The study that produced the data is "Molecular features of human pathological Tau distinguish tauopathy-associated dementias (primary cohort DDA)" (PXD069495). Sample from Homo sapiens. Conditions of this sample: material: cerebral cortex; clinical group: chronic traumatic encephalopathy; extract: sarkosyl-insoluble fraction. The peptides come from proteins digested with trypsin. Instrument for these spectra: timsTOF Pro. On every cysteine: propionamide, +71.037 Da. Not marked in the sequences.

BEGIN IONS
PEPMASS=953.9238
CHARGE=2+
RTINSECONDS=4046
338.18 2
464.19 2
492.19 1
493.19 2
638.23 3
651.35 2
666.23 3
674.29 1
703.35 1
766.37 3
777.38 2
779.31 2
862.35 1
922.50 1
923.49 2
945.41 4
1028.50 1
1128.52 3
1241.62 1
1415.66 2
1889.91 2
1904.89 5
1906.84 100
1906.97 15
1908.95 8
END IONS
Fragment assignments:
* 338.18 = y2
* 464.19 = a4
* 492.19 = b4
* 638.23 = a5
* 651.35 = y5
* 666.23 = b5
* 766.37 = y6
* 779.31 = b6
* 862.35 = b7-H2O
* 945.41 = precursor-NH3^2
* 1128.52 = y9
* 1241.62 = y10
* 1415.66 = y11
* 1906.84 = precursor
Putative peptide: (pyro)-QNEHCLTNFDLAEYR
Probability correct: 0.90
Elemental formula: C82H119N23O28S
Precursor mass error: +0.8 ppm
Share of listed intensity explained: 77%
Bonds covered: 6 of 14
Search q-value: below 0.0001
Species: Homo sapiens
Precursor neutral mass: 1905.833 Da